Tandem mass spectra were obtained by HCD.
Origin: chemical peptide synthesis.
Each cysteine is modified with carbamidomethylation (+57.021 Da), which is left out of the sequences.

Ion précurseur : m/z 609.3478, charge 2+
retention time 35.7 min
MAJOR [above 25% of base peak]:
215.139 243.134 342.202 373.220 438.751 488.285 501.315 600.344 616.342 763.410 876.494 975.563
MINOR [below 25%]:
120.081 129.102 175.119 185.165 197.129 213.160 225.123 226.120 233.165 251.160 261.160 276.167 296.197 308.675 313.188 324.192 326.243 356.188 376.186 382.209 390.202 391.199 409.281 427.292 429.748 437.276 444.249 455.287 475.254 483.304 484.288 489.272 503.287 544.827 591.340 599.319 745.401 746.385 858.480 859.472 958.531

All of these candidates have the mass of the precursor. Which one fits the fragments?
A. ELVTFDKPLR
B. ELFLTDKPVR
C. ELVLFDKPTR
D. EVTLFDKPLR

C: ELVLFDKPTR. The matched b and y ions number 8 for A, 7 for B, 16 for C and 2 for D.

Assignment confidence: near certain, 99%
Ions assigned:
y1: 175.12
y2: 276.17
y3: 373.22
y4: 501.32
y5: 616.34
y5^2+: 308.68
y6: 763.41
y6^2+: 382.21
y7: 876.49
y7^2+: 438.75
y8: 975.56
y8^2+: 488.29
y9^2+: 544.83
b2: 243.13
b3: 342.20
b4: 455.29
y4-H2O: 483.30
y4-NH3: 484.29
y5-NH3: 599.32
y6-H2O: 745.40
y6-NH3: 746.39
y7-H2O: 858.48
y7-NH3: 859.47
y7-H2O^2+: 429.75
y8-NH3: 958.53
b2-H2O: 225.12
b3-H2O: 324.19
b4-H2O: 437.28
a2: 215.14
a4: 427.29
p-H2O^2+: 600.34
LV-CO internal: 185.17
LV internal: 213.16
LF-CO internal: 233.17
LF internal: 261.16
LVL internal: 326.24
LFD internal: 376.19
FDK internal: 391.20
VLFD internal: 475.25
Imm-F: 120.08